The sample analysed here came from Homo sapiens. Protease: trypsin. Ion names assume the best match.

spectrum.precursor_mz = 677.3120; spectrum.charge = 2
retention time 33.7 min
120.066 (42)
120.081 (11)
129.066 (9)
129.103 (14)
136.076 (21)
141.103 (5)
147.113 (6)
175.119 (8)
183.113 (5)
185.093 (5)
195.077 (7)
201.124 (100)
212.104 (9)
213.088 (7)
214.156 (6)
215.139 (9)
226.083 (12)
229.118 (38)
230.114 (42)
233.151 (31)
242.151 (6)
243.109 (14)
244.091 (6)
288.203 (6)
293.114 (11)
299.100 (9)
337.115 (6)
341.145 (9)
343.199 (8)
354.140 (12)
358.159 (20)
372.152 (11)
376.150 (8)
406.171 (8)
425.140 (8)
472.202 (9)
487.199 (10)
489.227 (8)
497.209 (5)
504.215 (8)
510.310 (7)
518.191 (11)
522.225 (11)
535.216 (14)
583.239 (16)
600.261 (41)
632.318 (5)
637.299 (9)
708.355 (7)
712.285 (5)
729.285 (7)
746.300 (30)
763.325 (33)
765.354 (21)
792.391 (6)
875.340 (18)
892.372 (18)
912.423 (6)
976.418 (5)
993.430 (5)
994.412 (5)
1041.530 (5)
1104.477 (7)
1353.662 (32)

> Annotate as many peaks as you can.
201.124 (a2), 230.114 (internal-TQ), 120.066 (y1), 600.261 (b5), 229.118 (b2), 763.325 (b6), 233.151 (y2), 746.300 (b6-NH3), 136.076 (Y immonium), 358.159 (b3), 892.372 (b7), 875.340 (b7-NH3), 583.239 (b5-NH3), 535.216 (internal-ENQY), 243.109 (internal-NQ), 354.140 (internal-ENQ-H2O), 226.083 (internal-EN-H2O), 293.114 (internal-YE), 372.152 (internal-ENQ), 215.139 (y2-H2O), 212.104 (internal-TQ-H2O), 472.202 (b4), 343.199 (y3-H2O), 406.171 (internal-NQY), 214.156 (internal-QI-CO), 242.151 (internal-QI), 244.091 (internal-EN), 993.430 (b8)

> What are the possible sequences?
DIENQYETQIT
Estimated confidence: 99%

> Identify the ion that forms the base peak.
The ion observed at m/z 201.124 is a2. It represents the first 2 residues (DI), charge 1+, minus CO.